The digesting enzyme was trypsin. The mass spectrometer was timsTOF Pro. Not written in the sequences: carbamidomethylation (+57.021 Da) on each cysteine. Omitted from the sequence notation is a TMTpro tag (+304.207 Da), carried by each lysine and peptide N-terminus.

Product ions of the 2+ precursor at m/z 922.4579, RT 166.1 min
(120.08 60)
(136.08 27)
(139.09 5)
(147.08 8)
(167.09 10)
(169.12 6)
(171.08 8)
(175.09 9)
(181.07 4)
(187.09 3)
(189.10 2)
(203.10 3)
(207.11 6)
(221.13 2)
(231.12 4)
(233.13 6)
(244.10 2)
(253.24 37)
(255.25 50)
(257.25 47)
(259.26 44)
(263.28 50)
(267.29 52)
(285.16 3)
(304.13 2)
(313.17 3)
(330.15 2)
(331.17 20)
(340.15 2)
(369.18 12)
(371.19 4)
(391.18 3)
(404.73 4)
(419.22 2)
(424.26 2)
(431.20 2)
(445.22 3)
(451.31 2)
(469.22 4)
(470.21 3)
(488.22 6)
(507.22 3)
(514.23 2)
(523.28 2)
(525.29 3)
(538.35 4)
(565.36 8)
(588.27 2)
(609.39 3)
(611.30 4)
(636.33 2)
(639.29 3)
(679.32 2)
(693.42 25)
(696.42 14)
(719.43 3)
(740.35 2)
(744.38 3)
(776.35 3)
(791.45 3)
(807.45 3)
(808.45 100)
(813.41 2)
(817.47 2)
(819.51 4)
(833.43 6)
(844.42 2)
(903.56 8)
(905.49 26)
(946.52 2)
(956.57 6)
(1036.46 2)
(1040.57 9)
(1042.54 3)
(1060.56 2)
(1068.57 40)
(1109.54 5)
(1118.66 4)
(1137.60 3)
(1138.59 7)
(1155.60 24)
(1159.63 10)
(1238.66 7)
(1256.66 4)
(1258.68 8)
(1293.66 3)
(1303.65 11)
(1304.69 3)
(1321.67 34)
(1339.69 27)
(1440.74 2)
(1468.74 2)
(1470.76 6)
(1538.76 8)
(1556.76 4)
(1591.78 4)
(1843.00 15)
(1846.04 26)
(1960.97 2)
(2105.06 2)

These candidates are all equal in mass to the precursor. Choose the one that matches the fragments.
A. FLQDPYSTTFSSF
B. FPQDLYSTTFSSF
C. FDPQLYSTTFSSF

A - FLQDPYSTTFSSF. Count the b and y ions that match: 12 for A, 8 for B and 8 for C.

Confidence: 99%
Annotated peaks:
* 120.08 = Imm-F
* 136.08 = Imm-Y
* 340.15 = y3
* 565.36 = b2
* 588.27 = y5
* 693.42 = b3
* 776.35 = y7
* 808.45 = b4
* 905.49 = b5
* 1036.46 = y9
* 1040.57 = a6
* 1068.57 = b6
* 1137.60 = b7-H2O
* 1138.59 = b7-NH3
* 1155.60 = b7
* 1238.66 = b8-H2O
* 1256.66 = b8
* 1339.69 = b9-H2O
* 1591.78 = b11